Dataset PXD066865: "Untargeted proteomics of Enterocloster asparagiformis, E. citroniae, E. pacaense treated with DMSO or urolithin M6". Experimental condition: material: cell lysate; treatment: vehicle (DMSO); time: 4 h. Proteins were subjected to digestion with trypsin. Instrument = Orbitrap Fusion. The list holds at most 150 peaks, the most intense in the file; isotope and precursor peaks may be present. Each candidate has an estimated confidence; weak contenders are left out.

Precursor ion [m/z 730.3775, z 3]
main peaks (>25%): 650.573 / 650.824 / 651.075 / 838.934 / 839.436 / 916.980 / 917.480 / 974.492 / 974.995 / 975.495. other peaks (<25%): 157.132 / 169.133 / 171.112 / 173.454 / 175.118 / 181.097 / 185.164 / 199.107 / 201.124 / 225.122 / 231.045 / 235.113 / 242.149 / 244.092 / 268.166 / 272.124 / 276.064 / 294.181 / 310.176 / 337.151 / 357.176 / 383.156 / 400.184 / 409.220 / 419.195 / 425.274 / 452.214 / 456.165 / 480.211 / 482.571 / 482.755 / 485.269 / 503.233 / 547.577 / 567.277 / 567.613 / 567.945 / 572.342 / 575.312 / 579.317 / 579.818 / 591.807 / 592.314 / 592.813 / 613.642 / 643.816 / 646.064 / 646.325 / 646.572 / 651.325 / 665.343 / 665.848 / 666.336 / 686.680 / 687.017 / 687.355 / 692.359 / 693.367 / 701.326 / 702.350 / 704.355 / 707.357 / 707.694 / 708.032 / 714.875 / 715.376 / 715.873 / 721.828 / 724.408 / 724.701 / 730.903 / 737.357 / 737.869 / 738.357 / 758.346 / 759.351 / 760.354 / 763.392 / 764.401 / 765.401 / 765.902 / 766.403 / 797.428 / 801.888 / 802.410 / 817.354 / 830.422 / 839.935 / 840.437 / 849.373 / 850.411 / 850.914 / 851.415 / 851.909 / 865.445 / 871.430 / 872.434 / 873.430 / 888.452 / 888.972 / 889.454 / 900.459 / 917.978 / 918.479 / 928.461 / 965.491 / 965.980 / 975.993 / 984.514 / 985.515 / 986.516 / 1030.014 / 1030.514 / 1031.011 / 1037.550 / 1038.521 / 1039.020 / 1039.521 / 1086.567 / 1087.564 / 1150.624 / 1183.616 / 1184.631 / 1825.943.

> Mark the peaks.
175.12  y1
201.12  TV internal
225.12  b2-17
242.15  b2
244.09  QD internal
272.12  DGV internal
357.18  b3
400.18  QDGV internal
419.20  DGVF internal
575.31  y5
579.32  y10^2
579.82  y10^2 13C
665.34  y12^2
665.85  y12^2 13C
704.36  y6
714.88  y13^2
715.38  y13^2 13C
715.87  y13^2 13C2
724.70  precursor-17^3
765.40  y14^2
765.90  y14^2 13C
766.40  y14^2 13C2
830.42  y15-17^2
838.93  y15^2
839.44  y15^2 13C
839.94  y15^2 13C2
840.44  y15^2 13C3
888.45  y8
889.45  y8 13C
916.98  y17^2
917.48  y17^2 13C
917.98  y17^2 13C2
918.48  y17^2 13C3
965.49  y18-18^2
965.98  y18-17^2
974.49  y18^2
975.00  y18^2 13C
975.50  y18^2 13C2
975.99  y18^2 13C3
1030.01  y19-17^2
1030.51  y19-17^2 13C
1031.01  y19-17^2 13C2
1038.52  y19^2
1039.02  y19^2 13C
1039.52  y19^2 13C2

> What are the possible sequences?
IQDGVFTVGDRIPSEAELSR (very strong, 99%)

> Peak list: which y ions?
y1, y5, y6, y8, y10, y12, y13, y14, y15, y17, y18 and y19.

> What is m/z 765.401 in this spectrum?
m/z 765.401 is assigned as y14^2, that is, the last 14 residues (TVGDRIPSEAELSR), charge 2+.

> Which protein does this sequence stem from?
GntR family transcriptional regulator (ABID13_002998, A0A3E2VNP5, Enterocloster citroniae), residues 24 to 43.